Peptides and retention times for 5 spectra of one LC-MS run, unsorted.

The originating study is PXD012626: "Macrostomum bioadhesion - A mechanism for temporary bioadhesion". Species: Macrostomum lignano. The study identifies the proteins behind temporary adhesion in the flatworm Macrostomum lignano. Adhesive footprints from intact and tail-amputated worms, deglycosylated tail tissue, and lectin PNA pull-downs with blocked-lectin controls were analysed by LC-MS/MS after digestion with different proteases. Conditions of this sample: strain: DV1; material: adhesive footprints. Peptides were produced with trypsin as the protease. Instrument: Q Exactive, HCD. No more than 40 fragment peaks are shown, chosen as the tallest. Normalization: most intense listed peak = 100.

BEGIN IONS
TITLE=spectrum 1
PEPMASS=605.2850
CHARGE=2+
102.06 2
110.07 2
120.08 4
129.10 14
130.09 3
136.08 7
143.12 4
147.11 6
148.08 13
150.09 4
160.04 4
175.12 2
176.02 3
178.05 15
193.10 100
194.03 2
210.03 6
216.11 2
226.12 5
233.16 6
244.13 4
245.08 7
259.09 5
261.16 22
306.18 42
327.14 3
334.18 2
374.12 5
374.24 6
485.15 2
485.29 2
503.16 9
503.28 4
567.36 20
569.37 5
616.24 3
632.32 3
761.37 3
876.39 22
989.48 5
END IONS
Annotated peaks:
147.11 y1 +K
261.16 y2 +N
374.24 y3 +L
503.28 y4 +E
632.32 y5 +E
761.37 y6 +E
876.39 y7 +D
989.48 y8 +I
334.18 b2 +[Carbamidomethyl]-YI
129.10 y1-H2O
130.09 y1-NH3
244.13 y2-NH3
193.10 a1
306.18 a2
245.08 DE internal
259.09 EE internal
374.12 DEE internal
503.16 DEEE internal
102.06 imm(E)
136.08 imm(Y)
Assignment: [Carbamidomethyl]-YIDEEELNK
P(correct): 0.85
Competing matches: none of these, 0.15
Eluted at 26.3 min

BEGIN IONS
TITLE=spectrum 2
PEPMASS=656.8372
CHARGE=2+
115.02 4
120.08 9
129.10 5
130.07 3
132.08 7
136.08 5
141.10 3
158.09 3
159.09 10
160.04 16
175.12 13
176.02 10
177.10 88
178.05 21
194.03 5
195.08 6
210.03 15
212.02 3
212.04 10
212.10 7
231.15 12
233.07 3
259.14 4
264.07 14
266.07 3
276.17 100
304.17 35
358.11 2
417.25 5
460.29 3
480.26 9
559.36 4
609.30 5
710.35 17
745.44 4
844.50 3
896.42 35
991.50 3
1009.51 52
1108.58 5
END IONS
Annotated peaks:
175.12 y1 +R
480.26 y4 +SAF
609.30 y5 +E
710.35 y6 +T
896.42 y7 +W
1009.51 y8 +I
1108.58 y9 +V
304.17 b2 +[Carbamidomethyl]-FV
417.25 b3 +I
158.09 y1-NH3
177.10 a1
276.17 a2
120.08 imm(F)
159.09 imm(W)
Assignment: [Carbamidomethyl]-FVIWTESAFR
P(correct): 0.85
Competing matches: none of these, 0.15
Eluted at 44.5 min

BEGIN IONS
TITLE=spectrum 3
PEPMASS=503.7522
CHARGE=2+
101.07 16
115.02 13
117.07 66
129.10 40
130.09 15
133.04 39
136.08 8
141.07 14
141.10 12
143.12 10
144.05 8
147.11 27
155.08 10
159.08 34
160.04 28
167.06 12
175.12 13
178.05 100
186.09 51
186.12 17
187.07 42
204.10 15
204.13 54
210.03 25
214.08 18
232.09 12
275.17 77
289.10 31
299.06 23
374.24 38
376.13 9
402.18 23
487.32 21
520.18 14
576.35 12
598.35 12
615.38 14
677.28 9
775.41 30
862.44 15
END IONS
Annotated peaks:
147.11 y1 +K
204.13 y2 +G
275.17 y3 +A
374.24 y4 +V
487.32 y5 +I
615.38 y6 +Q
775.41 y7 +C[Carbamidomethyl]
862.44 y8 +S
232.09 b2 +[Carbamidomethyl]-SS
520.18 b4 +C[Carbamidomethyl]Q
129.10 y1-H2O
130.09 y1-NH3
186.12 y2-H2O
598.35 y6-NH3
214.08 b2-H2O
117.07 a1
204.10 a2
289.10 C[Carbamidomethyl]Q internal
376.13 SC[Carbamidomethyl]Q internal
402.18 C[Carbamidomethyl]QI internal
101.07 imm(Q)
133.04 imm(C(cam))
Assignment: [Carbamidomethyl]-SSC[Carbamidomethyl]QIVAGK
P(correct): 0.90
Eluted at 18.9 min

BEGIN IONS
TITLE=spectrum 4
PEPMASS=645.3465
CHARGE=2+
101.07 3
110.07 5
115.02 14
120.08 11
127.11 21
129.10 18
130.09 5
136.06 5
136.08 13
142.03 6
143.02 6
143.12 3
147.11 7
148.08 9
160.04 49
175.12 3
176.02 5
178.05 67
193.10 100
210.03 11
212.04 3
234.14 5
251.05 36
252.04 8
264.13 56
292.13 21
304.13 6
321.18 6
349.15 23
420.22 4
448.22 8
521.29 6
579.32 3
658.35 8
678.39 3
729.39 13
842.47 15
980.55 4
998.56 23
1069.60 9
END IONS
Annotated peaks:
147.11 y1 +K
234.14 y2 +S
321.18 y3 +S
521.29 y5 +TV
658.35 y6 +H
729.39 y7 +A
842.47 y8 +I
998.56 y10 +GV
1069.60 y11 +A
292.13 b2 +[Carbamidomethyl]-YA
349.15 b3 +G
448.22 b4 +V
129.10 y1-H2O
130.09 y1-NH3
980.55 y10-H2O
193.10 a1
264.13 a2
420.22 a4
110.07 imm(H)
136.08 imm(Y)
Assignment: [Carbamidomethyl]-YAGVIAHTVSSK
P(correct): 0.85
Competing matches: none of these, 0.15
Eluted at 25.0 min

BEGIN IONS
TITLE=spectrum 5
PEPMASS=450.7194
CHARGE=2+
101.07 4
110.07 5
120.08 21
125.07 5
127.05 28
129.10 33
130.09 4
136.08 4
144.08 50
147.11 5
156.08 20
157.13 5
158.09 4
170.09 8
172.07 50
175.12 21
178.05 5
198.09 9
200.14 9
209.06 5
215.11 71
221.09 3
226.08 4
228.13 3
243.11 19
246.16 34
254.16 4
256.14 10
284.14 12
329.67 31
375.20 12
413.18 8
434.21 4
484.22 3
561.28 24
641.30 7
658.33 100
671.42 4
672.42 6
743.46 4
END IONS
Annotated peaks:
175.12 y1 +R
246.16 y2 +A
375.20 y3 +E
561.28 y4 +W
658.33 y5 +P
329.67 y5++
172.07 b1 +[Carbamidomethyl]-N
243.11 b2 +A
158.09 y1-NH3
641.30 y5-NH3
226.08 b2-NH3
144.08 a1
215.11 a2
256.14 PW-CO internal
284.14 PW internal
413.18 PWE internal
484.22 APWE internal
Assignment: [Carbamidomethyl]-NAPWEAR
P(correct): 0.85
Competing matches: none of these, 0.15
Eluted at 26.6 min